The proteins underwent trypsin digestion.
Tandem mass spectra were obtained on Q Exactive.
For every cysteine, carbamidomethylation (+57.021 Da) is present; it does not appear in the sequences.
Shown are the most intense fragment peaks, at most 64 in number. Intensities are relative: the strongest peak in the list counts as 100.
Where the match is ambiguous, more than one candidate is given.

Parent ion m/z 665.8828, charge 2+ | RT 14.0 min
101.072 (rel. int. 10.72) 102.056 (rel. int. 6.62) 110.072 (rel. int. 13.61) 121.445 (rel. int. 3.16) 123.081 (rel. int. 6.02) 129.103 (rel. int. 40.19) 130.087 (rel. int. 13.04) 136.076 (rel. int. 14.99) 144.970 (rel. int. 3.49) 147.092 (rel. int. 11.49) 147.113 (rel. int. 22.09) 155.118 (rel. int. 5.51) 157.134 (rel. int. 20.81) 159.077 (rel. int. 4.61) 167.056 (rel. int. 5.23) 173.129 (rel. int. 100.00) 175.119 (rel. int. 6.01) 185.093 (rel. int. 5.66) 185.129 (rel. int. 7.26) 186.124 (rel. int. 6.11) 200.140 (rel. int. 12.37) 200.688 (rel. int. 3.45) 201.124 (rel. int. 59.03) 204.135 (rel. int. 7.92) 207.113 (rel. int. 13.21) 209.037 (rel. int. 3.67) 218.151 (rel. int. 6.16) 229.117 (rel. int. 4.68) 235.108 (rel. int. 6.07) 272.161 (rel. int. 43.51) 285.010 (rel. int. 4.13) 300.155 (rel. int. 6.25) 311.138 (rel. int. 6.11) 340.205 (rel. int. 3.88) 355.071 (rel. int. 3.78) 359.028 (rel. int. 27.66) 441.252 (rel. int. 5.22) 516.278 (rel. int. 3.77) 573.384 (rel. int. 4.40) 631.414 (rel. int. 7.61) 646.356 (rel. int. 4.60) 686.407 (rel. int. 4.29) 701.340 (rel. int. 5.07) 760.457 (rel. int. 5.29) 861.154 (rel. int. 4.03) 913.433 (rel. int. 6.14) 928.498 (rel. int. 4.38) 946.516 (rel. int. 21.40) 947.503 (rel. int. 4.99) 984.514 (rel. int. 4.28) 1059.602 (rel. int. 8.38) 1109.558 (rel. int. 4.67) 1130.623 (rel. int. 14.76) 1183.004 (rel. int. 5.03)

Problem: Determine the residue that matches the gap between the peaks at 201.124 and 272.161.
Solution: Peak-to-peak difference 71.037; matches alanine (A), residue mass 71.037.

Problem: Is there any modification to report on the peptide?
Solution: No, none to report.

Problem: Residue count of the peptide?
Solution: Its length is 13 residues.

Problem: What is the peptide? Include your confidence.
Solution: TVAIDAETGKVVK (prob. 0.99)

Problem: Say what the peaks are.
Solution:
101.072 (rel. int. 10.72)[?] 102.056 (rel. int. 6.62)[imm. E] 110.072 (rel. int. 13.61)[?] 121.445 (rel. int. 3.16)[?] 123.081 (rel. int. 6.02)[?] 129.103 (rel. int. 40.19)[y1-H2O] 130.087 (rel. int. 13.04)[y1-NH3] 136.076 (rel. int. 14.99)[?] 144.970 (rel. int. 3.49)[?] 147.092 (rel. int. 11.49)[?] 147.113 (rel. int. 22.09)[y1] 155.118 (rel. int. 5.51)[?] 157.134 (rel. int. 20.81)[internal-AI-CO] 159.077 (rel. int. 4.61)[internal-TG] 167.056 (rel. int. 5.23)[?] 173.129 (rel. int. 100.00)[a2] 175.119 (rel. int. 6.01)[?] 185.093 (rel. int. 5.66)[?] 185.129 (rel. int. 7.26)[internal-AI] 186.124 (rel. int. 6.11)[internal-GK] 200.140 (rel. int. 12.37)[?] 200.688 (rel. int. 3.45)[?] 201.124 (rel. int. 59.03)[b2] 204.135 (rel. int. 7.92)[?] 207.113 (rel. int. 13.21)[?] 209.037 (rel. int. 3.67)[?] 218.151 (rel. int. 6.16)[?] 229.117 (rel. int. 4.68)[internal-ID] 235.108 (rel. int. 6.07)[?] 272.161 (rel. int. 43.51)[b3] 285.010 (rel. int. 4.13)[?] 300.155 (rel. int. 6.25)[internal-AID] 311.138 (rel. int. 6.11)[?] 340.205 (rel. int. 3.88)[?] 355.071 (rel. int. 3.78)[?] 359.028 (rel. int. 27.66)[?] 441.252 (rel. int. 5.22)[?] 516.278 (rel. int. 3.77)[?] 573.384 (rel. int. 4.40)[?] 631.414 (rel. int. 7.61)[y6] 646.356 (rel. int. 4.60)[?] 686.407 (rel. int. 4.29)[?] 701.340 (rel. int. 5.07)[?] 760.457 (rel. int. 5.29)[y7] 861.154 (rel. int. 4.03)[?] 913.433 (rel. int. 6.14)[?] 928.498 (rel. int. 4.38)[?] 946.516 (rel. int. 21.40)[y9] 947.503 (rel. int. 4.99)[?] 984.514 (rel. int. 4.28)[?] 1059.602 (rel. int. 8.38)[y10] 1109.558 (rel. int. 4.67)[?] 1130.623 (rel. int. 14.76)[?] 1183.004 (rel. int. 5.03)[?]

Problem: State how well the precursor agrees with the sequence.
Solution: Error in ppm: +0.5 (calculated m/z 665.8825).

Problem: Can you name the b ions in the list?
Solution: b2 and b3.